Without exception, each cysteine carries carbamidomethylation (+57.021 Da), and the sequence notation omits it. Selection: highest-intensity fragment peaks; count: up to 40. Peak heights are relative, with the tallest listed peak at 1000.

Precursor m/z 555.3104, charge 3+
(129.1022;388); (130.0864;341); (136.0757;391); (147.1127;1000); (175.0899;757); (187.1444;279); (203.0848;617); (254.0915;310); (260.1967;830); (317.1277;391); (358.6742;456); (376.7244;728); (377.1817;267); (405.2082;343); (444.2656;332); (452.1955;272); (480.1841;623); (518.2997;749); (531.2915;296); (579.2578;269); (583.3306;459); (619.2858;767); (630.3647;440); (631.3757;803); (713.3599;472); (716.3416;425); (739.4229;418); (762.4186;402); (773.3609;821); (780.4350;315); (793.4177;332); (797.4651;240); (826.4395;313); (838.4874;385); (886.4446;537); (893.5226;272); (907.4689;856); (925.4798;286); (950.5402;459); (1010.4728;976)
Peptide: RVNVNVGVLGHIDSGK
Confidence: 0.90
Mods: none
Formula: C71H122N24O22
Intensity explained: 21%
Bond coverage: 5 of 15
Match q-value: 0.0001
From protein: Selenocysteine-specific elongation factor (Eefsec, Q9JHW4)
Residues: 5-20
Protein's organism: Mus musculus
Peak identities: 147.1127 (y1+), 713.3599 (y7+), 826.4395 (y8+), 583.3306 (b5+), 739.4229 (b7+), 838.4874 (b8+), 129.1022 (y1-H2O+), 130.0864 (y1-NH3+), 405.2082 (y8-NH3++)
Probable co-eluting peptide: VGERQPLLGPPESMR (3+, m/z 555.96): 619.2858 (y5+), 716.3416 (y6+), 773.3609 (y7+), 780.4350 (b7+), 886.4446 (y8+), 893.5226 (b8+), 950.5402 (b9+)

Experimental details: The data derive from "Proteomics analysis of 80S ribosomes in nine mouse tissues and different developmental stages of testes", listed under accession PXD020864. Organism of origin: Mus musculus. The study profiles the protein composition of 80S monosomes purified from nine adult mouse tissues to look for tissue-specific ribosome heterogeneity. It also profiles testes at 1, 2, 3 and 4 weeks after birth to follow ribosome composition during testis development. Conditions of this sample: material: liver; time: adult; extract: 80S ribosome (monosome) proteins. Digestion was done with trypsin. How were the spectra acquired? On Orbitrap Fusion Lumos, using HCD.